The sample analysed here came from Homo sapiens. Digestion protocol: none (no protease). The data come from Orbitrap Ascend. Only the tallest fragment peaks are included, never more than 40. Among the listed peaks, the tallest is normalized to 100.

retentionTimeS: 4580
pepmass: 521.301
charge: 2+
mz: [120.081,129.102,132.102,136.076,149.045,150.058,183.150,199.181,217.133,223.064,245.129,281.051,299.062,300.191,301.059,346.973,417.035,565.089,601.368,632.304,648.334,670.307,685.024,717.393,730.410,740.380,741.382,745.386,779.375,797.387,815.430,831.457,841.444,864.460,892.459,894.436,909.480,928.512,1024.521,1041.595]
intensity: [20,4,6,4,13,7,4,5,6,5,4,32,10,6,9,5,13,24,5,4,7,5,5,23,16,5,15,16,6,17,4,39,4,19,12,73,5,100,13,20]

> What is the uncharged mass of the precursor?
In daltons, 1040.587, from (m/z − 1.00728) × 2.

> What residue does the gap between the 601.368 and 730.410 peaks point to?
A residue mass of 129.043, that of glutamate (E), matches the observed gap of 129.042.

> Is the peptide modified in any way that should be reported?
No.

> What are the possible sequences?
IPTEEALRL (confident)

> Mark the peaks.
132.102 is y1; 601.368 is y5; 730.410 is y6; 831.457 is y7; 928.512 is y8; 183.150 is a2; 1041.595 is parent